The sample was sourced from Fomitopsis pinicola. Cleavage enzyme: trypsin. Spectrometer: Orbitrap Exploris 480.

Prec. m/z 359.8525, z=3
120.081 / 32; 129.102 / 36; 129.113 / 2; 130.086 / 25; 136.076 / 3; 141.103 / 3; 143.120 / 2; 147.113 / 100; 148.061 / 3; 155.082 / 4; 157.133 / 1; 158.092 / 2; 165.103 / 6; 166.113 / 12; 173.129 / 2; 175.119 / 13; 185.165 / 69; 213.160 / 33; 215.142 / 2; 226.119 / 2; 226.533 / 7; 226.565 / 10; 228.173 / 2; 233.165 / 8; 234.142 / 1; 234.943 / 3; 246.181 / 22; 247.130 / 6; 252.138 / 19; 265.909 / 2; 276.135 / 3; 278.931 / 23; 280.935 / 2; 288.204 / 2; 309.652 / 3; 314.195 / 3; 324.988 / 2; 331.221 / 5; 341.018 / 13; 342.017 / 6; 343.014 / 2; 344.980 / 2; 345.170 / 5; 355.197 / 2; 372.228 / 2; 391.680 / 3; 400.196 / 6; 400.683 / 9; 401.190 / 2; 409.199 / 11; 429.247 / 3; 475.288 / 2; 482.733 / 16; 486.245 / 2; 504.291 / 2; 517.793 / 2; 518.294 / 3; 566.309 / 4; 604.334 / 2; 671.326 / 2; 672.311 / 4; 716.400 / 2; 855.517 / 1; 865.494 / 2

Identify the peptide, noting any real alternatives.
- LFQADGDRR	99%

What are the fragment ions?
120.08: immonium F, 252.14: y4²⁺, 482.73: y8²⁺, 175.12: y1, 166.11: y2²⁺, 409.20: y7²⁺, 400.68: y7-NH3²⁺, 233.17: a2, 400.20: y7-H2O²⁺, 345.17: y6²⁺, 331.22: y2, 672.31: y6-NH3, 314.20: y2-NH3, 309.65: y5²⁺, 158.09: y1-NH3, 129.11: immonium R, 671.33: y6-H2O, 486.25: y4-NH3

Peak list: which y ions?
y1, y2, y4, y5, y6, y7 and y8.

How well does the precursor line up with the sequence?
The mass error is -0.6 ppm, as the calculated m/z is 359.8527.

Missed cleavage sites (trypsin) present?
Cleavage was missed after R8, for a total of 1.

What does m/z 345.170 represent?
m/z 345.170 is assigned as y6²⁺, that is, the last 6 residues (ADGDRR), charge 2+.